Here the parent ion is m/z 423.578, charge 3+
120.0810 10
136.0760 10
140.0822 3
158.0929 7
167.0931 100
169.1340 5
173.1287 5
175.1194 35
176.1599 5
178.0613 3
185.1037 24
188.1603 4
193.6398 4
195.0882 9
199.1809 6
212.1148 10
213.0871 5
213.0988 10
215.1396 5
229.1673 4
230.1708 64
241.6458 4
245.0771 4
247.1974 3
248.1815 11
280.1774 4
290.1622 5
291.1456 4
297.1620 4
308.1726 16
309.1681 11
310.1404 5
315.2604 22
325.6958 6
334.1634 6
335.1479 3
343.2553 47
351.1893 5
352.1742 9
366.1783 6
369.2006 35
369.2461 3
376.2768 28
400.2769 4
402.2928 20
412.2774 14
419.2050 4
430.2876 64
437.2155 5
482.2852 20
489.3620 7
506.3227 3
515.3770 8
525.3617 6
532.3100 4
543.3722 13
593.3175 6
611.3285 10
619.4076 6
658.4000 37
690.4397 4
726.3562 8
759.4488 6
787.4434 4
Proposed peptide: (tmt)-LSLDELH(cam)R - 90%
Modified residues: a TMT 6/10/11-plex tag on the N-terminus and carbamidomethylation on H7
Molecular formula: C52[13C]4H94N15[15N]O17
Calculated monoisotopic mass: 1267.7087 Da
Intensity explained: 61%
Bond coverage: 7 of 7
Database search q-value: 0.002
From protein: Sodium/potassium-transporting ATPase subunit alpha-1 (Atp1a1, Q8VDN2)
Protein positions: 46-53
Measured neutral mass: 1267.712 Da
Residues whose order the peaks leave open: none
Peak assignments: y1-NH3 (158.0929) | y1 (175.1194) | y2++ (185.1037) | tag ion (230.1708) | y3++ (241.6458) | internal-DE (245.0771) | internal-LH(cam)-CO (280.1774) | y4-H2O++ (297.1620) | internal-LH(cam) (308.1726) | a1 (315.2604) | b1 (343.2553) | y2-H2O (351.1893) | y2-NH3 (352.1742) | y2 (369.2006) | a2 (402.2928) | b2-H2O (412.2774) | internal-ELH(cam)-H2O (419.2050) | b2 (430.2876) | internal-ELH(cam) (437.2155) | y3 (482.2852) | a3 (515.3770) | b3-H2O (525.3617) | b3 (543.3722) | y4-H2O (593.3175) | y4 (611.3285) | b4 (658.4000) | y5 (726.3562) | a5 (759.4488) | b5 (787.4434)

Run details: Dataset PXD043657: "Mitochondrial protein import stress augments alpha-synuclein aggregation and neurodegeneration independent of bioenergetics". Source species: Mus musculus. Sample conditions: material: spinal cord, Triton X-100 insoluble fraction; extract: 0.5% Triton X-100 insoluble fraction. enzyme=trypsin. Mass spectrometer used: Orbitrap Fusion Lumos.